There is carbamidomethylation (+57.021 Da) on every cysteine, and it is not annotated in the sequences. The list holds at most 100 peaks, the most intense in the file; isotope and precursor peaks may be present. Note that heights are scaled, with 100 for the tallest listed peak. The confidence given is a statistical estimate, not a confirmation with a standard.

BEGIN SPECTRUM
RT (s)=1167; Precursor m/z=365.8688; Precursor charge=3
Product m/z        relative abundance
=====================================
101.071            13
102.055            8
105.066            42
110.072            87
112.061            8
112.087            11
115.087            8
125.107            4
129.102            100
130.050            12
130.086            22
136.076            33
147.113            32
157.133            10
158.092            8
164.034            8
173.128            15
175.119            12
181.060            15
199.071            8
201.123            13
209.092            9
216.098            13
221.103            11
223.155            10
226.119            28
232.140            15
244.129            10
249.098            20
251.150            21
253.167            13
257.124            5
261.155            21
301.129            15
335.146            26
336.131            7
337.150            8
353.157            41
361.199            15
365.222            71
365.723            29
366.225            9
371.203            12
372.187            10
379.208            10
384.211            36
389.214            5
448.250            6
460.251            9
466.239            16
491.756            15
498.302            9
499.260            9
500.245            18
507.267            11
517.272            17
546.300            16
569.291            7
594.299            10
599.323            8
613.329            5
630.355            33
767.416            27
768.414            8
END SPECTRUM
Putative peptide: LSQHLQQNK
How sure: near certain, 99%
Modified residues: none; Precursor mass error: +1.2 ppm; Bonds covered: 8 of 8; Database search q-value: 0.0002; Taxon: Synechococcus elongatus; Neutral mass: 1094.585 Da; Order taken from the database: none
Peak assignments: 147.113 = y(1)+ | 261.155 = y(2)+ | 389.214 = y(3)+ | 517.272 = y(4)+ | 630.355 = y(5)+ | 767.416 = y(6)+ | 384.211 = y(6)++ | 491.756 = y(8)++ | 201.123 = b(2)+ | 466.239 = b(4)+ | 129.102 = y(1)-H2O+ | 130.086 = y(1)-NH3+ | 244.129 = y(2)-NH3+ | 371.203 = y(3)-H2O+ | 372.187 = y(3)-NH3+ | 499.260 = y(4)-H2O+ | 500.245 = y(4)-NH3+ | 613.329 = y(5)-NH3+ | 173.128 = a(2)+ | 335.146 = SQH-H2O internal | 353.157 = SQH internal | 379.208 = QHL internal | 507.267 = QHLQ internal | 101.071 = imm Q | 110.072 = imm H | 768.414 = y(6)+ 13C

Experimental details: The sample was sourced from Synechococcus elongatus PCC 7942 = FACHB-805. Isolated thylakoid membranes digested in-solution with trypsin (Rapigest, ammonium bicarbonate), C18 StageTip desalting; nanoLC-MS/MS on a Q Exactive in data-dependent top-10 mode; label-free quantification in Progenesis QI. Experimental condition: strain: PCC 7942; material: isolated thylakoid membranes; genotype: wild type; medium: BG11; treatment: growth light (40 µmol photons m-2 s-1); time: 14 days. The protein sample was treated with trypsin for digestion. Instrument: Q Exactive.